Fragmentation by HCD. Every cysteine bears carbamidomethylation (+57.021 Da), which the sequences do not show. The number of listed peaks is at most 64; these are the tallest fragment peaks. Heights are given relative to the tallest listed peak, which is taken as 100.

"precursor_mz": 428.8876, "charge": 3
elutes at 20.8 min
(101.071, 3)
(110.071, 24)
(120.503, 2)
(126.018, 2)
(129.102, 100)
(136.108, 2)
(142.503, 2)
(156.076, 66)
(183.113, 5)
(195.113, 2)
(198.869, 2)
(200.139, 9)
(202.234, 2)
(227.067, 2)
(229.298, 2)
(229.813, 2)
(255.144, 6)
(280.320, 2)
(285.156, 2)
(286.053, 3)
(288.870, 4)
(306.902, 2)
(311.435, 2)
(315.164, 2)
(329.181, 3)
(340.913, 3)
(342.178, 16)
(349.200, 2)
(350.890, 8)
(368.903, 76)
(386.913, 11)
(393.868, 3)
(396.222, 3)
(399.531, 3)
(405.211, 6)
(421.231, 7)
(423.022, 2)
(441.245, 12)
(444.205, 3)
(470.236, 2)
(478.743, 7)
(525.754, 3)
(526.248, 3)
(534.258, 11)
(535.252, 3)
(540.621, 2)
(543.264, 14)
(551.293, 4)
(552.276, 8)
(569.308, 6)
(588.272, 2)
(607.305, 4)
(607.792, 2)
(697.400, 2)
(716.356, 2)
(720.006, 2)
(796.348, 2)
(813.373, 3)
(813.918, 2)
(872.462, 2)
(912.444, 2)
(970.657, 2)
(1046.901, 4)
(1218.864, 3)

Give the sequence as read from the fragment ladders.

Precursor at m/z 428.8876 and 3+, hence neutral mass 1283.641 Da.

With water plus a proton (19.018) as the starting point, the y ladder from the C-terminus reads:
y1 156.076: +137.058 = H
y2 255.144: +99.068 = V
y3 342.178: +87.034 = S
y4 441.245: +99.067 = V
y5 569.308: +128.063 = Q
y6 697.400: +128.092 = K
Final y -> MH+: 587.25 = unidentified residues

b series read N-terminus first; origin at a proton (1.007):
b2 200.139: +199.132 = possibly A + K
b3 329.181: +129.042 = E
b4 444.205: +115.024 = D
b? 716.356: +272.151 = unidentified residues

Between the cleavages of b 444.205 and y 697.400, by the precursor mass: 144.05 = possibly G + S

Sequence with mass gaps: {199.132}ED{144.05}KQVSVH.

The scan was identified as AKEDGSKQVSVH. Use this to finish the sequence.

199.132: AK, 199.132 by calculation
144.05: GS, 144.053 by calculation
Total: 1283.647 Da calculated, 1283.641 Da from the precursor.

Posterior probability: 99%
Fragment assignments: 101.07 = imm Q; 110.07 = imm H; 156.08 = y1; 183.11 = b2-NH3; 200.14 = b2; 255.14 = y2; 285.16 = y5²⁺; 315.16 = internal-QVS; 329.18 = b3; 342.18 = y3; 349.20 = y6²⁺; 405.21 = y11³⁺; 421.23 = y8²⁺; 441.25 = y4; 444.21 = b4; 478.74 = y9²⁺; 534.26 = y10-H2O²⁺; 543.26 = y10²⁺; 551.29 = y5-H2O; 552.28 = y5-NH3; 569.31 = y5; 607.31 = y11²⁺; 697.40 = y6; 716.36 = b7